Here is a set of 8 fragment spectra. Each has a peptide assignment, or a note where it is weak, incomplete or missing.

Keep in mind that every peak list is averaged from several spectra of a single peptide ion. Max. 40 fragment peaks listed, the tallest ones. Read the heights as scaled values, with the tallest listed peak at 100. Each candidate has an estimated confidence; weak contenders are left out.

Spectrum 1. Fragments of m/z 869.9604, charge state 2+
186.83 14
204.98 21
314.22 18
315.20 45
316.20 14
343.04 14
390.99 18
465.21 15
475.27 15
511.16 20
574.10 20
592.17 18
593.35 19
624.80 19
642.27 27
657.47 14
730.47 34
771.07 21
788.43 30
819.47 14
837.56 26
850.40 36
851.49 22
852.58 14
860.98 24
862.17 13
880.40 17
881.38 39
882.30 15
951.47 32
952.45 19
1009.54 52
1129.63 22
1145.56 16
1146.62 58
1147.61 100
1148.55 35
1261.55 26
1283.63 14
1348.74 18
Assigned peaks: 1009.54 y8, 1146.62 y9, 574.10 y9^2, 1283.63 y10, 642.27 y10^2, 593.35 b5, 730.47 b6, 1129.63 y9-17, 315.20 a3, 860.98 prec-18^2
Ranking:
1. ITQLHHGQFFLQNR (confidence 0.90)

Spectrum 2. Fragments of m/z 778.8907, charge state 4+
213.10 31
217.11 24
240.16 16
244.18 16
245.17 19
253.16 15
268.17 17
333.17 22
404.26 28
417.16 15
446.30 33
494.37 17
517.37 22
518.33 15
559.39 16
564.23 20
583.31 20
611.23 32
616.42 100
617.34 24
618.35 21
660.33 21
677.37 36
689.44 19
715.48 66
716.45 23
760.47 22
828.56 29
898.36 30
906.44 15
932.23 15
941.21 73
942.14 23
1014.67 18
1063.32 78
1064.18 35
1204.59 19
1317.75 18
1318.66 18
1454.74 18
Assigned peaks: 333.17 y3, 404.26 y4, 517.37 y5, 689.44 y7, 760.47 y8, 1317.75 y13, 1454.74 y14, 941.21 y18^2, 1014.67 y19^2, 417.16 b4, 564.23 b5, 677.37 b6, 898.36 b16^2, 244.18 y2-18, 245.17 y2-17, 932.23 y18-18^2, 660.33 b6-17, 1063.32 y20^2 or b19^2, 1204.59 y12 or a11, 1318.66 y13 iso1
Ranking:
1. C(+57.02)NAAFLPDVPFPDTLHLESDLATALAASR (confidence 0.99)

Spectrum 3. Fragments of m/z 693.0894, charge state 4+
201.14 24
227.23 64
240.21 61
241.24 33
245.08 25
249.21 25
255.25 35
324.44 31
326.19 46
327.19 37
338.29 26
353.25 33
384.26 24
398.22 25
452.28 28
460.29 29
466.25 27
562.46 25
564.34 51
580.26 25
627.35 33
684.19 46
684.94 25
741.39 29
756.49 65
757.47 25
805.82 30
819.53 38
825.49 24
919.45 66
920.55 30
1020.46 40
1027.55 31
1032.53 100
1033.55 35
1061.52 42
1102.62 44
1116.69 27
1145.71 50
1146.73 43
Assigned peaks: 819.53 y6, 1020.46 y8, 384.26 b4, 919.45 b18^2, 466.25 b5-17
Ranking:
1. QLAAVAHSLEMGVLTEVSNEEEQER (confidence 0.60)

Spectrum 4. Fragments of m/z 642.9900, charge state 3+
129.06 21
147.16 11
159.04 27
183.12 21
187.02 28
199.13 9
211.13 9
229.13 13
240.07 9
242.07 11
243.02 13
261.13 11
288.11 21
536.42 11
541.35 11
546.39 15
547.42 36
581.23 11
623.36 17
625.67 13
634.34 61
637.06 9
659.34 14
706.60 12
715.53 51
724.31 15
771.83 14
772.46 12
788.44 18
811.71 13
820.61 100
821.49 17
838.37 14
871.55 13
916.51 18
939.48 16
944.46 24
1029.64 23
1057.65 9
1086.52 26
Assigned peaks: 147.16 y1, 261.13 y2, 623.36 y6, 724.31 y7, 838.37 y8, 939.48 y9, 1086.52 y10, 715.53 y13^2, 771.83 y14^2, 820.61 y15^2, 547.42 y15^3, 187.02 b2, 288.11 b3, 129.06 y1-18, 159.04 a2, 536.42 y5 or b10-18^2, 581.23 y16^3 or b6-18, 637.06 prec-18^3
Ranking:
1. N(+0.98)ATPITNKFTNTSGFANK (confidence 0.98)

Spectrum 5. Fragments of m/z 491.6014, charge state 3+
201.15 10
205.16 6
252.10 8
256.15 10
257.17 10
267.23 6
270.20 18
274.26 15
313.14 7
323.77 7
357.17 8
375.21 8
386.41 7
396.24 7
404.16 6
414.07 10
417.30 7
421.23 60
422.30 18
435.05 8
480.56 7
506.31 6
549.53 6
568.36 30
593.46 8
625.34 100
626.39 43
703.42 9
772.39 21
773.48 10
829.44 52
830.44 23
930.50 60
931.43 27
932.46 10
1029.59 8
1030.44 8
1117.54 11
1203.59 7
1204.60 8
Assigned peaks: 274.26 y2, 421.23 y3, 568.36 y4, 625.34 y5, 313.14 y5^2, 772.39 y6, 829.44 y7, 930.50 y8, 1029.59 y9, 1203.59 y11, 270.20 b3, 357.17 b4, 256.15 y2-18, 404.16 y3-17, 506.31 y9-18^2, 593.46 y11-18^2, 252.10 b3-18, 422.30 y3 iso1, 626.39 y5 iso1, 773.48 y6 iso1, 830.44 y7 iso1, 931.43 y8 iso1
Ranking:
1. GVISSVTGFGFFVR (confidence 0.99)

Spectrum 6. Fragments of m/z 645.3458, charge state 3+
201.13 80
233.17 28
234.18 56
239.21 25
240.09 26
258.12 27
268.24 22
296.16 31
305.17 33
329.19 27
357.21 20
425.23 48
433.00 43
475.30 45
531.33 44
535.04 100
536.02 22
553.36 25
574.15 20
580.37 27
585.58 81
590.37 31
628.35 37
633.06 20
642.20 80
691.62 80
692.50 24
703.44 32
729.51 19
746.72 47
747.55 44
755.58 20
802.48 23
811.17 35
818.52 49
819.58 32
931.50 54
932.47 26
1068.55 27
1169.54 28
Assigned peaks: 234.18 y2, 305.17 y3, 475.30 y5, 590.37 y6, 703.44 y7, 818.52 y8, 931.50 y9, 1068.55 y10, 535.04 y10^2, 357.21 y10^3, 1169.54 y11, 585.58 y11^2, 642.20 y12^2, 691.62 y13^2, 755.58 y14^2, 296.16 b3, 425.23 b4, 553.36 b5, 633.06 y12-18^2, 268.24 a3, 819.58 y8 iso1, 932.47 y9 iso1
Ranking:
1. Q(-17.03)LAEQVLTHLDLN(+0.98)GIASK (confidence 0.99)

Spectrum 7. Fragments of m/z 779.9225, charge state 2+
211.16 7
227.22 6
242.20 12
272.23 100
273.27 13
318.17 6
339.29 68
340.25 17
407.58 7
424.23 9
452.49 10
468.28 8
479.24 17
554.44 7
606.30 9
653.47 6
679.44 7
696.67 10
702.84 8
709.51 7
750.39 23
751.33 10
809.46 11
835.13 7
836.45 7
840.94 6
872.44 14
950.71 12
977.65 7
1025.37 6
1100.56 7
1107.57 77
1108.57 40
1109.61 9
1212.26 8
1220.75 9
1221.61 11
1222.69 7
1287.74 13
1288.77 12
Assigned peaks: 272.23 y2, 653.47 y5, 750.39 y6, 1107.57 y9, 554.44 y9^2, 1220.75 y10, 211.16 b2, 339.29 b3, 452.49 b4, 696.67 b6, 809.46 b7, 1287.74 b11, 679.44 b6-17, 751.33 y6 iso1, 1108.57 y9 iso1, 1288.77 b11 iso1
Ranking:
1. PIQLPFIPHEDPR (confidence 0.99)

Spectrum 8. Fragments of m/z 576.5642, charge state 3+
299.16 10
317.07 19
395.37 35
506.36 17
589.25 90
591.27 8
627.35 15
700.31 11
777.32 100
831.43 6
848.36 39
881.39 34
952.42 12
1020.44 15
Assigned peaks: 589.25 y5, 777.32 y7, 848.36 y8, 299.16 y2-17, 831.43 y8-17, 1020.44 b10-18
Ranking:
1. KSVSSC(+57.02)C(+57.02)AASTTGDC(+57.02)H (confidence 0.60)

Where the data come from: Derived from Escherichia coli. Fragmentation used: HCD. MS2 resolution: low (0.5 m/z tolerance).